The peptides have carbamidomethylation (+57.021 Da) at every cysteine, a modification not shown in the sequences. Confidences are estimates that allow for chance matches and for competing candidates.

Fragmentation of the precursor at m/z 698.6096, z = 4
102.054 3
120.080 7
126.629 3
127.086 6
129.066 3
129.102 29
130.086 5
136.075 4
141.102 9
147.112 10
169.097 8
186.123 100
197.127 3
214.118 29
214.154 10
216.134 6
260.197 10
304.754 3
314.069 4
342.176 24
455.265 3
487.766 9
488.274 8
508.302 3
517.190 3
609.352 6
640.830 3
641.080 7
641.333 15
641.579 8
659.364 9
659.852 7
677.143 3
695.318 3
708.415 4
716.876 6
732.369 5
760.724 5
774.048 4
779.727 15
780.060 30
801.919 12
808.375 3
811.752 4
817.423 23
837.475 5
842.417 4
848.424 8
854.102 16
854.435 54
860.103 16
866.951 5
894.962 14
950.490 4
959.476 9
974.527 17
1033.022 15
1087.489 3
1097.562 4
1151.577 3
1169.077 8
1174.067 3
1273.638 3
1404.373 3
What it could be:
1. NVQIGSKFEGEGLDNTKHEVTFTLK	secure
Mass error: -3.4 ppm
Share of listed intensity explained: 65%
Cleavages seen: 16 of 24
Neutral mass: 2790.409 Da
Identified fragments: 102.054 Imm-E; 120.080 Imm-F; 129.102 y1-H2O+; 130.086 y1-NH3+; 147.112 y1+; 186.123 a2+; 214.118 b2+; 216.134 int(SK); 260.197 y2+; 342.176 b3+; 455.265 b4+; 487.766 y8++; 609.352 y5+; 659.364 y11++; 708.415 y6+; 716.876 y12++; 760.724 y20+++; 779.727 y21+++; 780.060 y21+++ isotope; 801.919 y14++; 817.423 y22+++; 837.475 y7+; 860.103 y23+++; 894.962 y16++; 950.490 y17-H2O++; 959.476 y17++; 974.527 y8+; 1033.022 y18++; 1169.077 y21++

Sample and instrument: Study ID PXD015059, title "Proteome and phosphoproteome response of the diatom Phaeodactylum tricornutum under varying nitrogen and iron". Experimental condition: organism: Phaeodactylum tricornutum; material: cells. Digestion was done with trypsin. Acquired on LTQ Orbitrap Velos.